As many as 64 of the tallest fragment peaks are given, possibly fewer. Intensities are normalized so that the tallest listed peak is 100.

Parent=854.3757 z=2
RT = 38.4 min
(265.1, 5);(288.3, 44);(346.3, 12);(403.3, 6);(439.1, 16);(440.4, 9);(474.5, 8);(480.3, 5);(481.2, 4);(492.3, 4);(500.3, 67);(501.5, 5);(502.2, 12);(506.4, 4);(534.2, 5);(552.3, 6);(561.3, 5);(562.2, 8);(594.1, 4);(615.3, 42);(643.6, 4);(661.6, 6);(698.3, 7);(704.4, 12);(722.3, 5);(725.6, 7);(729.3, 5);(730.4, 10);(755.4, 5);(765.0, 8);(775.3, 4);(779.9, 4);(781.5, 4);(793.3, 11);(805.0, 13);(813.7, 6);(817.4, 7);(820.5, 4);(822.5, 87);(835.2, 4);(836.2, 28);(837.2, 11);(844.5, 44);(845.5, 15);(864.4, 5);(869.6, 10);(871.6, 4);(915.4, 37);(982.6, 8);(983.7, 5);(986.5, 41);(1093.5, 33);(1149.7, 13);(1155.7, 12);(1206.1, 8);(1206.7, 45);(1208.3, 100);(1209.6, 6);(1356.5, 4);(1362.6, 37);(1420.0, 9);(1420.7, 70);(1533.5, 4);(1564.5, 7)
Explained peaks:
* 288.3 = y2+ +IR
* 500.3 = y4+ +PD
* 615.3 = y5+ +D
* 730.4 = y6+ +D
* 844.5 = y7+ +N
* 915.4 = y8+ +A
* 986.5 = y9+ +A
* 1149.7 = y10+ +Y
* 1206.7 = y11+ +G
* 1362.6 = y13+ +GV
* 346.3 = b2+ +(fo)-WM
* 502.2 = b4+ +GV
* 722.3 = b6+ +GY
* 793.3 = b7+ +A
* 864.4 = b8+ +A
* 1093.5 = b10+ +ND
* 1208.3 = b11+ +D
* 1420.7 = b13+ +PD
* 1533.5 = b14+ +I
* 704.4 = b6-H2O+
* 775.3 = b7-H2O+
* 501.5 = y4+ isotope
Best hit: (fo)-WMGVGYAANDDPDIR - 90%
Mods: formylation on the N-terminus
Monoisotopic mass: 1706.7359 Da
Precursor error: +0.6 ppm
Intensity explained: 63%
Observed mass: 1706.737 Da
Order not shown by the fragments: W1-M2, G3-V4, P12-D13

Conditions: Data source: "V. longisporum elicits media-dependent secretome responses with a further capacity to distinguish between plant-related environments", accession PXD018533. Derived from Verticillium longisporum. Sample details: strain: Vl43; material: culture supernatant (exoproteome); medium: simulated xylem medium; time: 4 days in test medium after 4 days pre-culture. Peptides were produced with trypsin as the protease. Setup: LTQ Orbitrap Velos, CID. Fragments were measured at unit resolution, so match them within 0.5 m/z.